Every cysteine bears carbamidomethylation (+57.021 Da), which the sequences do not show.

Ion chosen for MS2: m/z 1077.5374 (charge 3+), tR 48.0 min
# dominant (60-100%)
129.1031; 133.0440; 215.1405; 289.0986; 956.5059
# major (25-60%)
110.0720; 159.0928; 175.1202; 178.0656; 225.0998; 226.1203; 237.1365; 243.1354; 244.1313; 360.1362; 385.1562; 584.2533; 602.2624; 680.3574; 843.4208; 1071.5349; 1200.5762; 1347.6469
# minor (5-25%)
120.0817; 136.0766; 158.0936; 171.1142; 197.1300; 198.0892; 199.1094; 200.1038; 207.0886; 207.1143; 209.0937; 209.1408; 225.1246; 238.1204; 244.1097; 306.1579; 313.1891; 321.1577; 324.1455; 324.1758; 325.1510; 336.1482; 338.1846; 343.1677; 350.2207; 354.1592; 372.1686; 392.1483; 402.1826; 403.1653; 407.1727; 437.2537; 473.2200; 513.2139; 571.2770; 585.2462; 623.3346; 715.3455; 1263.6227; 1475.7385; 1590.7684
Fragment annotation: 110.0720 -> imm. H, 120.0817 -> imm. F, 133.0440 -> imm. C(cam), 136.0766 -> imm. Y, 158.0936 -> y1-NH3, 159.0928 -> imm. W, 171.1142 -> internal PT-CO, 175.1202 -> y1, 199.1094 -> internal PT, 200.1038 -> internal QA, 207.0886 -> internal HS-H2O, 209.1408 -> internal VH-CO, 215.1405 -> a2, 225.0998 -> internal HS, 225.1246 -> b2-H2O, 237.1365 -> internal VH, 243.1354 -> b2, 244.1097 -> internal GW, 244.1313 -> internal DK, 289.0986 -> internal CQ, 313.1891 -> internal QAI, 321.1577 -> y2-NH3, 338.1846 -> y2, 350.2207 -> internal IVH, 354.1592 -> internal HSF-H2O, 360.1362 -> internal CQA, 372.1686 -> internal HSF, 385.1562 -> b3-H2O, 392.1483 -> internal FED, 402.1826 -> internal LCQ, 403.1653 -> b3, 407.1727 -> internal YGW, 437.2537 -> y3, 473.2200 -> internal LCQA, 513.2139 -> b4-H2O, 571.2770 -> internal PTGSID, 584.2533 -> b5-H2O, 602.2624 -> b5, 623.3346 -> y4, 680.3574 -> y5, 715.3455 -> b6, 843.4208 -> y6, 956.5059 -> y7, 1071.5349 -> y8, 1200.5762 -> y9, 1347.6469 -> y10, 1475.7385 -> y11, 1590.7684 -> y12
Potential peptides: {"ELCQAIVHSFPTGSIDKFEDIYGWVYR": "99%"}
PTMs: only the fixed ones; Formula: C149H216N36O43S; Error: +11.2 ppm; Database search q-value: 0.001; Observed mass: 3229.590 Da; Order not shown by the fragments: E1-L2, Q4-A5, V7-I15

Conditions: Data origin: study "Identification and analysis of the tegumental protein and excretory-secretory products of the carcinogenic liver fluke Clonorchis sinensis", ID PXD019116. Species in the dataset: Rattus norvegicus and Clonorchis sinensis. The sample: time: adult stage. Digestion enzyme: trypsin. Spectra from LTQ Orbitrap Elite.